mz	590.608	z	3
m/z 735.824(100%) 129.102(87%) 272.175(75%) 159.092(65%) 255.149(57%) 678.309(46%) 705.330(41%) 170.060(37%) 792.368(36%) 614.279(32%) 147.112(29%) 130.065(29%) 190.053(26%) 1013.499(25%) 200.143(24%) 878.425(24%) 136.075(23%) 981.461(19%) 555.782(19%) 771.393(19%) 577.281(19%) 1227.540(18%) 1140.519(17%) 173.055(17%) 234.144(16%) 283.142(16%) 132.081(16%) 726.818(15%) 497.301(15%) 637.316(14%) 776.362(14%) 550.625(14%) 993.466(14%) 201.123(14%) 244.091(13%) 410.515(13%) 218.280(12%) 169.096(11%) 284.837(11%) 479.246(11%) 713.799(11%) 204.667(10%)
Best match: WLDGASFDNERGSTSK, almost certain
Theoretical neutral mass: 1768.8016 Da; Bond coverage: 10 of 15; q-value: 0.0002; Protein's organism: Mus musculus; Residues whose order the peaks leave open: G4-A5, N9-R11, G12-T14
Peak labels:
- 147.112: y1+
- 234.144: y2+
- 479.246: y5+
- 878.425: y8+
- 993.466: y9+
- 1140.519: y10+
- 1227.540: y11+
- 614.279: y11++
- 678.309: y13++
- 735.824: y14++
- 792.368: y15++
- 129.102: y1-H2O+
- 726.818: y14-H2O++
- 272.175: a2+
- 173.055: internal DG
- 244.091: internal NE
- 159.092: Imm-W

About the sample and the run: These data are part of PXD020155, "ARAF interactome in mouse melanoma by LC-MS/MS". Species: Mus musculus. Sample conditions: strain: NRAS-mutated mouse melanoma cells; material: cultured melanoma cells; medium: HAM F-12 with 10% fetal bovine serum; extract: anti-ARAF immunoprecipitation, on-bead tryptic digest. Proteolytic enzyme: trypsin. Precursors were fragmented using HCD; instrument: Q Exactive HF-X.